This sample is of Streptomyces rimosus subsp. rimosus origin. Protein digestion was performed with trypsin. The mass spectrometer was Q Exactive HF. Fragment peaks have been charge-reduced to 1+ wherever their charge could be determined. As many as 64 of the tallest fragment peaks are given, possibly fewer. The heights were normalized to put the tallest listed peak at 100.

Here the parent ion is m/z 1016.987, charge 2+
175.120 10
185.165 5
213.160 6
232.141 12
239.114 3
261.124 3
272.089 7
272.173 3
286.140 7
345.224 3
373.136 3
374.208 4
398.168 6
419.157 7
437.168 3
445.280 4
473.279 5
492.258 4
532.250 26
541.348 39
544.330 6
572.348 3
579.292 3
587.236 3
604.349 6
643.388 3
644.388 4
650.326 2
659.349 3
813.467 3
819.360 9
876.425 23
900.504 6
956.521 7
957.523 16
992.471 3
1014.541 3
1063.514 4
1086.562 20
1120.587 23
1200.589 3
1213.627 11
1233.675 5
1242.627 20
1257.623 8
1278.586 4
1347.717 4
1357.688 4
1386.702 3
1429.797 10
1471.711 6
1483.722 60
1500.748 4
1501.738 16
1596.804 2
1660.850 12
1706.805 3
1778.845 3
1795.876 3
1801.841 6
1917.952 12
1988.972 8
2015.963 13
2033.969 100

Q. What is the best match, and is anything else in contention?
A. N(+0.98)SSFLPEGNPLPEASPYGR
P(correct): 95%
Competing matches: nothing close

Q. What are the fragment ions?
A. {"y1": 175.120, "y2": 232.141, "y4": 492.258, "y5": 579.292, "y6": 650.326, "y8": 876.425, "y10": 1086.562, "y12": 1257.623, "y14": 1483.722, "y15": 1596.804, "y18": 1917.952, "b4": 437.168, "b17": 1801.841, "b3-H2O": 272.089, "b4-H2O": 419.157, "int. PEGN": 398.168}

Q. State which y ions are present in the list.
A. y1, y2, y4, y5, y6, y8, y10, y12, y14, y15 and y18.

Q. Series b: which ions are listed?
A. b4 and b17.

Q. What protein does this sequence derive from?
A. Transketolase (tkt, A0ABY3Z9W4), residues 409 to 427.

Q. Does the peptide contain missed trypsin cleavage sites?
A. None were missed.